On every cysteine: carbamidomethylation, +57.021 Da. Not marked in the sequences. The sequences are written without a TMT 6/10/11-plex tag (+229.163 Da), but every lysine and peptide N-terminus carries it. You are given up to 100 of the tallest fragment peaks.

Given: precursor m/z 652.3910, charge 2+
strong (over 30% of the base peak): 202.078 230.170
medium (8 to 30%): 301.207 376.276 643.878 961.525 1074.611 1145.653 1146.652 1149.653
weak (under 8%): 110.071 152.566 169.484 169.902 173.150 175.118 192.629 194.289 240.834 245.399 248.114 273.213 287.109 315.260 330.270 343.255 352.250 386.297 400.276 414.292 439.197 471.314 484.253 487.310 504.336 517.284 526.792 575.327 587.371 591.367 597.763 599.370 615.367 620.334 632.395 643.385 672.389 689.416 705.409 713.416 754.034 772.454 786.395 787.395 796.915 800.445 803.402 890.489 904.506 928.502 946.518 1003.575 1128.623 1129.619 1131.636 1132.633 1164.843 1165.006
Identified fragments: 376.28 y1; 504.34 y2; 632.40 y3; 689.42 y4; 904.51 y6; 961.53 y7; 343.26 b1; 400.28 b2; 487.31 b3; 615.37 b4; 672.39 b5; 800.45 b6; 928.50 b7; 315.26 a1; 587.37 a4; 772.45 a6; 643.39 p-H2O++; 643.88 p-NH3++; 230.17 cleaved tag
Sequence: IGSQGQQK
How sure: 99%
Calculated monoisotopic mass: 1302.7661 Da; Error: +1.0 ppm; Bonds covered: 7 of 7; Neutral mass: 1302.767 Da; Stretches of unproven order: none

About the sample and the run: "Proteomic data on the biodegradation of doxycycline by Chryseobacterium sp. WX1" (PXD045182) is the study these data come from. Source species: Chryseobacterium sp. P567. The sample: strain: WX1; material: cells; time: 24 h; medium: doxycycline degradation medium. Enzyme: trypsin. The instrument in this experiment was Orbitrap Exploris 480; ions were fragmented by HCD.